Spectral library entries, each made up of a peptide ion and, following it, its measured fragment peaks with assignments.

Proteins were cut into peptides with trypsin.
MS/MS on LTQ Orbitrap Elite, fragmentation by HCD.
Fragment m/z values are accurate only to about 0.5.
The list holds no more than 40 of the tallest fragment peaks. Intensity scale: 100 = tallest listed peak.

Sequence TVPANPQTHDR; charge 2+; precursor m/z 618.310
129.09, 3
141.05, 2
169.10, 4
173.11, 15 (a2)
175.12, 2 (y1)
201.11, 5 (b2)
244.16, 2
275.16, 3
283.11, 12
284.13, 1
377.39, 2 (y6(2+))
390.10, 1
427.09, 1
428.27, 1
434.40, 8 (y7(2+))
469.62, 2
472.27, 1
475.29, 3
495.80, 1
503.21, 2
509.63, 6
510.26, 2 (y4-H2O)
518.45, 100 (y9(2+))
528.41, 2 (y4)
567.98, 1
579.37, 1
600.38, 6
601.31, 3
608.90, 2
753.43, 16 (y6)
754.40, 5 (y6 M+1)
861.47, 2
867.44, 6 (y7)
868.38, 1 (y7 M+1)
938.44, 4 (y8)
939.56, 1 (y8 M+1)
949.50, 3
950.50, 1
1035.60, 18 (y9)
1036.54, 10 (y9 M+1)
Reliability: 99%

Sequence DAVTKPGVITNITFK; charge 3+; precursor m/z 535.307
141.07, 9
159.08, 100 (a2)
160.09, 7
187.01, 63 (b2)
212.19, 7
230.19, 32
240.16, 6
241.17, 6
254.14, 8
286.16, 11 (b3)
294.23, 11 (y2)
311.29, 6
329.20, 7
382.24, 10
395.27, 15 (y3)
483.34, 13
508.36, 9 (y4)
545.51, 67 (y10(2+))
582.43, 9
609.39, 23 (y11(2+))
609.99, 25
622.43, 19 (y5)
623.43, 6 (y5 M+1)
651.12, 8 (y12-H2O(2+))
659.90, 30 (y12(2+))
660.55, 33
695.44, 7
700.68, 7 (y13-H2O(2+))
709.70, 78 (y13(2+))
710.54, 14
723.48, 52 (y6)
724.43, 20 (y6 M+1)
750.36, 7 (b8-H2O)
768.48, 14 (b8)
836.53, 22 (y7)
837.54, 11 (y7 M+1)
992.63, 8 (y9)
1089.73, 96 (y10)
1090.69, 61 (y10 M+1)
1091.69, 15
Reliability: 99%

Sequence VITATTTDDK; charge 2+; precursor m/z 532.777
129.09, 2 (y1-H2O)
145.07, 3
147.12, 2 (y1)
173.09, 4
185.21, 87 (a2)
186.14, 7
213.17, 30 (b2)
214.14, 3
215.12, 3
221.13, 3
262.15, 19 (y2)
296.21, 2 (b3-H2O)
314.25, 5 (b3)
357.19, 2
367.25, 3 (b4-H2O)
377.16, 4 (y3)
408.75, 2
417.84, 6 (y8-H2O(2+))
426.82, 2
474.46, 6
478.22, 5 (y4)
481.23, 2
514.95, 2
523.93, 13 (parent-H2O(2+))
573.27, 2
579.30, 6 (y5)
580.24, 2 (y5 M+1)
680.34, 18 (y6)
681.30, 4 (y6 M+1)
706.24, 2
751.38, 17 (y7)
752.35, 4 (y7 M+1)
808.43, 2
834.45, 7 (y8-H2O)
835.45, 3
852.47, 100 (y8)
853.47, 38 (y8 M+1)
862.43, 2
965.51, 7 (y9)
966.51, 2 (y9 M+1)
Reliability: 99%

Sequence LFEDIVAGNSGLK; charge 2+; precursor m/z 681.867
120.13, 79 (imm. F)
129.07, 27 (y1-H2O)
133.07, 47
147.04, 26 (y1)
149.06, 17
213.12, 20
221.13, 39
227.14, 25
233.17, 74 (a2)
239.07, 19
261.14, 35 (b2)
267.07, 20
317.26, 19 (y3)
339.21, 22
355.10, 29
358.23, 21
386.30, 20 (y4-H2O)
391.10, 22
392.07, 26
392.95, 23
404.14, 26 (y4)
476.95, 19
487.21, 17 (b4-H2O or y10(2+))
505.31, 39 (b4)
558.23, 33
559.05, 17
575.37, 53 (y6)
576.21, 19 (y6 M+1)
587.45, 19
590.67, 20
646.35, 77 (y7)
647.37, 20 (y7 M+1)
663.25, 25
672.76, 21 (parent-H2O(2+))
745.39, 100 (y8)
746.39, 25 (y8 M+1)
858.61, 26 (y9)
973.49, 59 (y10)
1102.55, 62 (y11)
1103.59, 32
Reliability: 99%

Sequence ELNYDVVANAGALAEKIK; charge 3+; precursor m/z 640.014
186.08, 18
187.08, 15
197.12, 36
215.13, 86 (a2)
216.11, 21
225.14, 29 (b2-H2O)
250.00, 20
278.19, 17
279.08, 15
314.17, 17
339.16, 69 (y10(3+) or b3-H2O)
393.09, 19
492.08, 16
508.02, 21 (y10(2+))
517.30, 14 (y4)
522.11, 31
534.99, 16
543.30, 33 (y11(2+))
543.95, 23
588.37, 25 (y5)
593.08, 76 (y12(2+))
600.24, 18
642.61, 55 (y13(2+))
643.41, 17
700.16, 100 (y14(2+))
701.11, 37
781.71, 53 (y15(2+))
782.57, 25
829.63, 51 (y8)
830.54, 41
838.71, 62 (y16(2+))
839.58, 28
896.75, 56
897.62, 44
900.67, 25 (y9)
1014.74, 32 (y10)
1015.66, 17 (y10 M+1)
1085.65, 33 (y11)
1086.68, 24 (y11 M+1)
1184.76, 15 (y12)
Reliability: 99%